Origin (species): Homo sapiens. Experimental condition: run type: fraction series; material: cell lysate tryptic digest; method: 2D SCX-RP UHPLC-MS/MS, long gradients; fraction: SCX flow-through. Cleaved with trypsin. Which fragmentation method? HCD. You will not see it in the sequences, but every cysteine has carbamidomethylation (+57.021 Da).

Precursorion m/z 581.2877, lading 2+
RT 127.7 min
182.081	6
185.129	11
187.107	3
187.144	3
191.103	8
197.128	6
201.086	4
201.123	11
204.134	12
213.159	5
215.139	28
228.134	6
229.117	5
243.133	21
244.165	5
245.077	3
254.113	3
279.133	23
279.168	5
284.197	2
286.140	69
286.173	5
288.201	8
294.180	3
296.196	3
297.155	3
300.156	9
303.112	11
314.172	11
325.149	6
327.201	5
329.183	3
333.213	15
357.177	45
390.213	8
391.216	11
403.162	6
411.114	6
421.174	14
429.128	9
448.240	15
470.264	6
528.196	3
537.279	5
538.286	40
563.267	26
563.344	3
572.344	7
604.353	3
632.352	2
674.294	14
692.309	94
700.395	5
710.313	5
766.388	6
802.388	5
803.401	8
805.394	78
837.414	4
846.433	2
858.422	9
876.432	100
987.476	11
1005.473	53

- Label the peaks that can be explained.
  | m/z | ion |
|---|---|
| 333.213 | y3 |
| 448.240 | y4 |
| 563.267 | y5 |
| 692.309 | y6 |
| 805.394 | y7 |
| 876.432 | y8 |
| 1005.473 | y9 |
| 286.140 | b2 |
| 357.177 | b3 |
| 470.264 | b4 |
| 674.294 | y6-H2O |
| 858.422 | y8-H2O |
| 329.183 | a3 |
| 185.129 | int. AI |
| 187.107 | int. SV |
| 201.086 | int. EA |
| 215.139 | int. IE-CO |
| 243.133 | int. IE |
| 245.077 | int. ED |
| 314.172 | int. EAI |

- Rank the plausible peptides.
  [Carbamyl]-LEAIEDDSVK
Confidence: firm
Could also be: none